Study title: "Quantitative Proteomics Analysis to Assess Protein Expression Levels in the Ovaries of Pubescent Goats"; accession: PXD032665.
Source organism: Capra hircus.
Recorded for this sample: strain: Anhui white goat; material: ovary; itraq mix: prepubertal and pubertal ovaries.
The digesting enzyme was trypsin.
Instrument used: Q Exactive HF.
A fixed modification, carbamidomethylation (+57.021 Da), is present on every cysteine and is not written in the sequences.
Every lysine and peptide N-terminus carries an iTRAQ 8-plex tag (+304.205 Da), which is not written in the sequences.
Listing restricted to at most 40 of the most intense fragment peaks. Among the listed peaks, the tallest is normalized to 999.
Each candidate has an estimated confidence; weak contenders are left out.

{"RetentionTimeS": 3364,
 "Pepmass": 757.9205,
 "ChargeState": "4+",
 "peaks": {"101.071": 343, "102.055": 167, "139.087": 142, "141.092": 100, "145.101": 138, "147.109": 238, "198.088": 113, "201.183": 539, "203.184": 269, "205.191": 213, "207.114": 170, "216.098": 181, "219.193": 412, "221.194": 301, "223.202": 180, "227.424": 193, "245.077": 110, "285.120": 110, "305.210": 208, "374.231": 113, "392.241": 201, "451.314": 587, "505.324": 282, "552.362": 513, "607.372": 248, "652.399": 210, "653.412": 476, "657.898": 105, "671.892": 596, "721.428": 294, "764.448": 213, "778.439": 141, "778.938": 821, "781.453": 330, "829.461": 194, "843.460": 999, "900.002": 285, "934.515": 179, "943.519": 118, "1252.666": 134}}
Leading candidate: SLFEKEVDELSQSFQTTK, probability 99%
Theoretical neutral mass: 3027.6533 Da | Error: -0.1 ppm | Share of listed intensity explained: 64% | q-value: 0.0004 | Precursor neutral mass: 3027.653 Da | Order taken from the database: E4-K5, Q12-Q15
Matched peaks:
- 101.071: immonium Q
- 102.055: immonium E
- 198.088: int. SQ-H2O
- 216.098: int. SQ
- 245.077: int. DE
- 305.210: cleaved tag
- 392.241: b(1)
- 451.314: y(1)
- 505.324: b(2)
- 552.362: y(2)
- 607.372: b(5) 2+
- 652.399: b(3)
- 653.412: y(3)
- 671.892: b(6) 2+
- 721.428: b(7) 2+
- 764.448: y(4)-NH3
- 778.938: b(8) 2+
- 843.460: b(9) 2+
- 900.002: b(10) 2+
- 934.515: b(11)-H2O 2+
- 943.519: b(11) 2+